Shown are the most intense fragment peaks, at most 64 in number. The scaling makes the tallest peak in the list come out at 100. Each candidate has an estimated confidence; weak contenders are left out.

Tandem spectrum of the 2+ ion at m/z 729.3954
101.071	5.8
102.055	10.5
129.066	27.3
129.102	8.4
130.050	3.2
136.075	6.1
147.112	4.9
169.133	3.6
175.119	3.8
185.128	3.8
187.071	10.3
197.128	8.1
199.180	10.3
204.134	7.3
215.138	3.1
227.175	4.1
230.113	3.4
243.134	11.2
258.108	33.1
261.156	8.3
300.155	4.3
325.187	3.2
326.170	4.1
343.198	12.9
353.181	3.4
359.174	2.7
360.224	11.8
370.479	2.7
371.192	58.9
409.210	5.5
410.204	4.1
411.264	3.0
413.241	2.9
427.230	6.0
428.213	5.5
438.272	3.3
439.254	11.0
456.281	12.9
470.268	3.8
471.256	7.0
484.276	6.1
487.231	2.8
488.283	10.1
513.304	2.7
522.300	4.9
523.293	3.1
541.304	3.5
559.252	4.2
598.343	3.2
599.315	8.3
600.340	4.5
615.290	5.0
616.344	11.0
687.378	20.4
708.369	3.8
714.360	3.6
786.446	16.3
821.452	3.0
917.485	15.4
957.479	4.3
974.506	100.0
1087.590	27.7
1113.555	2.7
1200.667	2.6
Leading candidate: AGELIGMVAQQVGGK (confidence 99%)
Chemical formula: C62H108N18O20S | Monoisotopic mass: 1456.7708 Da | Intensity explained: 80% | Bond coverage: 13 of 14 | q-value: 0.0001 | Neutral mass: 1456.776 Da | Order not shown by the fragments: A1-G2
Assigned peaks: a2 = 101.071, imm(E) = 102.055, b2 = 129.066, y1-H2O = 129.102, y1 = 147.112, internal GE = 187.071, internal LI-CO = 199.180, y2 = 204.134, internal EL-CO = 215.138, internal LI = 227.175, a3 = 230.113, internal EL = 243.134, b3 = 258.108, y3 = 261.156, internal GEL = 300.155, y4-NH3 = 343.198, b4-H2O = 353.181, internal GMVA = 359.174, y4 = 360.224, b4 = 371.192, internal GELI = 413.241, internal VAQQ = 427.230, a5 = 456.281, y5-NH3 = 471.256, b5 = 484.276, y5 = 488.283, y6-NH3 = 599.315, y6 = 616.344, y7 = 687.378, y8 = 786.446, y9 = 917.485, y10-NH3 = 957.479, y10 = 974.506, y11 = 1087.590, y12 = 1200.667

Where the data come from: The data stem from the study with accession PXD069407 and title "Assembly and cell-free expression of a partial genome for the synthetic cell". A multicistronic plasmid carrying several genes relevant to a synthetic cell, forming a partial minimal genome, was expressed in the recombinant PURE cell-free system. Digestion of the proteins employed trypsin. The mass spectrometer was Q Exactive.